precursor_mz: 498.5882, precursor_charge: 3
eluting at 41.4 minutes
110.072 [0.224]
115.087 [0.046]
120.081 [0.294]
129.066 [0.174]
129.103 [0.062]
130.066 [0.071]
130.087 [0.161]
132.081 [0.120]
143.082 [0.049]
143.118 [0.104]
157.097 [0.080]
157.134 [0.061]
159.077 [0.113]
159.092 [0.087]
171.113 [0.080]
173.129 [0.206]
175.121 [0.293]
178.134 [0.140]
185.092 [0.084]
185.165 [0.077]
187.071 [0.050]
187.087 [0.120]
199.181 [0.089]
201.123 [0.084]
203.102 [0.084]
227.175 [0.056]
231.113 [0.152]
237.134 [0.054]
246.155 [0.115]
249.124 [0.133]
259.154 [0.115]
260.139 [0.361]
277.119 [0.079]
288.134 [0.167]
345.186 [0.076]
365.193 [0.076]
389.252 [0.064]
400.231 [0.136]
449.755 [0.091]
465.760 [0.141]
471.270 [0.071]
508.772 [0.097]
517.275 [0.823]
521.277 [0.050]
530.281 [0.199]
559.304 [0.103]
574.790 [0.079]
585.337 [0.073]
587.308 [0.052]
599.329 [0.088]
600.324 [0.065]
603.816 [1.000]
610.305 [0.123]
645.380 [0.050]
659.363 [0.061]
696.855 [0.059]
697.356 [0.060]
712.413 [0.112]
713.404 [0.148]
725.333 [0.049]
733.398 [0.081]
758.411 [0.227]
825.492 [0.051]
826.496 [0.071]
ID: TWFETVAEAQRR (confidence 99%)
Calculated mass: 1492.7423 Da | Precursor mass error: +0.3 ppm | Bonds covered: 6 of 11
Peaks accounted for:
603.816 → y10^2
260.139 → a2
120.081 → immonium F
175.121 → y1
530.281 → y9^2
288.134 → b2
465.760 → y8^2
159.092 → immonium W
659.363 → y5
697.356 → y11^2 13C
696.855 → y11^2
521.277 → y9-H2O^2

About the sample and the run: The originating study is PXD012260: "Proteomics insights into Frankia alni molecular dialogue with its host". Biological source: Frankia alni ACN14a. Sample details: strain: ACN14a. Protease used: trypsin. The peptides were measured on Q Exactive.